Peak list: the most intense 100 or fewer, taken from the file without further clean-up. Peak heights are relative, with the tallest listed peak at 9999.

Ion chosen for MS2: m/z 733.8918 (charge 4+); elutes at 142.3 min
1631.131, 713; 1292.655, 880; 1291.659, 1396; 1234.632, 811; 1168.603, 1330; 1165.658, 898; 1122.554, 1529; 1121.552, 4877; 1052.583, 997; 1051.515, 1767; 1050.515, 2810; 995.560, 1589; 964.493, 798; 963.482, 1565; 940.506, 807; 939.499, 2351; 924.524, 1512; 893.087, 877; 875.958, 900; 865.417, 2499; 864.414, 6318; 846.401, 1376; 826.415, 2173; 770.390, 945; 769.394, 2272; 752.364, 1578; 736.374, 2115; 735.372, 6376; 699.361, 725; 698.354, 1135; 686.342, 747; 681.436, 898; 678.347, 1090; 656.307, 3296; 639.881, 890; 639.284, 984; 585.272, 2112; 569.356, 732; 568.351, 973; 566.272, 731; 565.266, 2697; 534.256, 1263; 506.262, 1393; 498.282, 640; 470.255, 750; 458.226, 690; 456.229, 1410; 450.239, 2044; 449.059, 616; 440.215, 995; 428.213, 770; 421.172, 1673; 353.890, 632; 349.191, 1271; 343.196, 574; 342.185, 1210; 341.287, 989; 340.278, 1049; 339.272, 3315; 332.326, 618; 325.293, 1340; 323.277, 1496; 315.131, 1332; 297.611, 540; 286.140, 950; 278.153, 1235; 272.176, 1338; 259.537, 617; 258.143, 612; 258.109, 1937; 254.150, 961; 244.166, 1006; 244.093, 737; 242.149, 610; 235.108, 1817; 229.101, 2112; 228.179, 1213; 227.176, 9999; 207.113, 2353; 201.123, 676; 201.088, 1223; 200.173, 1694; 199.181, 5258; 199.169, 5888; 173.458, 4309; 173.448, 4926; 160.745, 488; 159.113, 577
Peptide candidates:
1) ILIPMINEAIGIYAEGIASVEGIDTAMK, probability 0.99
Modifications: none
Chemical formula: C131H218N30O41S2
Calculated monoisotopic mass: 2931.5337 Da
Error: +1.5 ppm
Backbone bonds with an ion: 17 of 27
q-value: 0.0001
Protein match: 3-hydroxyacyl-CoA dehydrogenase, NAD binding domain protein (hbd, D5RAC0)
Species: Fusobacterium nucleatum
Observed mass: 2931.538 Da
Interpreted peaks: a2 (199.181), b2 (227.176), b2 iso1 (228.179), int. AIG (242.149), int. AEG (258.109), int. ASV (258.143), y2 (278.153), int. VEG (286.140), int. NEA (315.131), int. IPM (342.185), y3 (349.191), int. YAEG (421.172), int. INEA (428.213), y4 (450.239), int. PMIN (456.229), y5 (565.266), y5 iso1 (566.272), b5 (568.351), b5 iso1 (569.356), int. PMINE (585.272), int. PMINEA (656.307), y6 (678.347), b6 (681.436), y8-H2O (846.401), y8 (864.414), y8 iso1 (865.417), b8 (924.524), y9 (963.482), y9 iso1 (964.493), b9 (995.560), y10 (1050.515), y10 iso1 (1051.515), y11 (1121.552), y11 iso1 (1122.554), b11 (1165.658), y12 (1234.632), y13 (1291.659), y13 iso1 (1292.655)

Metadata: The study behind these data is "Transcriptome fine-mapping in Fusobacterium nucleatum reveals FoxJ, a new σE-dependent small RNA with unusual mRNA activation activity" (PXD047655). The sample was obtained from Fusobacterium nucleatum subsp. nucleatum ATCC 23726. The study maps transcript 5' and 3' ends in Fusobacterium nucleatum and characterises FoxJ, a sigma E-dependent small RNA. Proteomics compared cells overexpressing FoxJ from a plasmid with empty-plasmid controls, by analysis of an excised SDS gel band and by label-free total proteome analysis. Conditions of this sample: strain: ATCC 23726; material: cells; genome: NZ_CP028109.1. Protein digestion was performed with trypsin. The instrument in this experiment was Orbitrap Fusion; ions were fragmented by HCD.